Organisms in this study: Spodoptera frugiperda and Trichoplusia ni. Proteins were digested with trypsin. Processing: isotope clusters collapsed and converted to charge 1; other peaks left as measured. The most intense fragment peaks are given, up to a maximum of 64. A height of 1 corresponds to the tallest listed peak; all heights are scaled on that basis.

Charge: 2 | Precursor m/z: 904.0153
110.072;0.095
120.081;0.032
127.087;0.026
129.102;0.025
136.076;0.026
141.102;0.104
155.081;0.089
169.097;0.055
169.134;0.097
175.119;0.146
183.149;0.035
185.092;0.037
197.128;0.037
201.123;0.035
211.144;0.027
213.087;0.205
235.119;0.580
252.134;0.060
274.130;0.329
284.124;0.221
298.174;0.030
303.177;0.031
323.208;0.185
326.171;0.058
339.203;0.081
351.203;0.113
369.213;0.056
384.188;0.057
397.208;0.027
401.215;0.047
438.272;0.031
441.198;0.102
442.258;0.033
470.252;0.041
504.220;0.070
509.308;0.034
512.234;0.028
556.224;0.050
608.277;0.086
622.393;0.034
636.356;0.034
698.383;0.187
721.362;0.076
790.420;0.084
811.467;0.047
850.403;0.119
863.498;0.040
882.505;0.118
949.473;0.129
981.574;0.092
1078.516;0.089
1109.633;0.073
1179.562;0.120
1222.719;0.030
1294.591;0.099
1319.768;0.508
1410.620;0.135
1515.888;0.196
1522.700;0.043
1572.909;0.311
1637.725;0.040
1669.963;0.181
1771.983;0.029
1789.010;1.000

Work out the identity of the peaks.
110.072: Imm-H | 127.087: internal PG-28 | 155.081: internal PG | 169.134: internal PV-28 | 175.119: y1 | 183.149: internal PL-28 | 185.092: internal PS | 197.128: internal PV | 201.123: internal SL | 211.144: internal PL | 235.119: b2 | 252.134: internal PGP | 274.130: b3-18 | 298.174: internal LPS | 339.203: internal PLQ | 351.203: internal PGPV | 369.213: internal ALPS | 384.188: y3-17 | 401.215: y3 | 438.272: internal VPLQ | 470.252: b5-18 | 509.308: internal PLQVA | 622.393: internal PLQVAL | 698.383: y6 | 811.467: y7 | 882.505: y8 | 981.574: y9 | 1222.719: y11 | 1319.768: y12 | 1515.888: y14 | 1572.909: y15 | 1669.963: y16

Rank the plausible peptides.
{"HPGPVPLQVALPSLPER": 0.99}

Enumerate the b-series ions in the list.
b2.

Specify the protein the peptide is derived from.
SFRICE_002514 (SFRICE_002514, A0A2H1VZX9, Spodoptera frugiperda), residues 769 to 785; the same sequence is also encoded elsewhere (other genes: 1).